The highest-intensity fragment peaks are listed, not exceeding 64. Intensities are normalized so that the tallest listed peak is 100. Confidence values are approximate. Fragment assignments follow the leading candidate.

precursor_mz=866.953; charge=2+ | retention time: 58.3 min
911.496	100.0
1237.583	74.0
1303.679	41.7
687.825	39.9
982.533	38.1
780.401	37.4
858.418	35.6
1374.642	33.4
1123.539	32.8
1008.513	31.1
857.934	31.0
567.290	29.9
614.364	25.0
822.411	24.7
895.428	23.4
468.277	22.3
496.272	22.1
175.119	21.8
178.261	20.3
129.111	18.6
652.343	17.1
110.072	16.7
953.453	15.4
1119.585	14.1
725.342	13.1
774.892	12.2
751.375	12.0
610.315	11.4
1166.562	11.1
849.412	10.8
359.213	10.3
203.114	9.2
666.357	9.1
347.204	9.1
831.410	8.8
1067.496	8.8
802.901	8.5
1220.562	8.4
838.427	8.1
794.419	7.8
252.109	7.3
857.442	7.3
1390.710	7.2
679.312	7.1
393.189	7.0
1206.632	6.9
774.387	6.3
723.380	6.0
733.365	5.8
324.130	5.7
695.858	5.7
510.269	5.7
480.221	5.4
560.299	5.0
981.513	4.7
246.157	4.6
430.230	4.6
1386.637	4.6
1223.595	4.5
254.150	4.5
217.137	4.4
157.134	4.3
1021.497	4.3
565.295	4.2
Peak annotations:
  175.12 y1 +R
  614.36 y5
  911.50 y8 +PAE
  982.53 y9 +A
  1119.59 y10 +H
  560.30 y10^2
  1206.63 y11 +S
  1303.68 y12 +P
  652.34 y12^2
  1390.71 y13 +S
  695.86 y13^2
  774.89 y15^2 +SA
  430.23 b5
  751.38 b8 +PSH
  822.41 b9 +A
  254.15 b3-H2O
  733.37 b8-H2O
  157.13 a2
  723.38 a8
  794.42 a9
  393.19 internal-PSHA
  110.07 Imm-H
Match: ALSASPSHAPAEPIQTR [almost certain, 99%]
Modified residues: none | Elemental formula: C74H121N23O25 | Explained intensity: 37% | Cleavages seen: 9 of 16 | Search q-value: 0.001 | Taxon: Rhizobium etli | Cleavage: one end was not made by the enzyme | Order not shown by the fragments: A1-L2, S3-A4, P10-E12, P13-T16

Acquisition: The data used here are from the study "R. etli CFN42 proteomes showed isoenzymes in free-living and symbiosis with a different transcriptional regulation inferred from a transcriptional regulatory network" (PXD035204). The sample was obtained from Rhizobium etli CFN 42. Experimental condition: strain: CFN42; material: free-living cells; setting: free-living culture; time: 6 h growth; medium: minimal medium with ammonium chloride and succinate. Digestion: trypsin. Acquisition details: instrument LTQ, fragmentation HCD.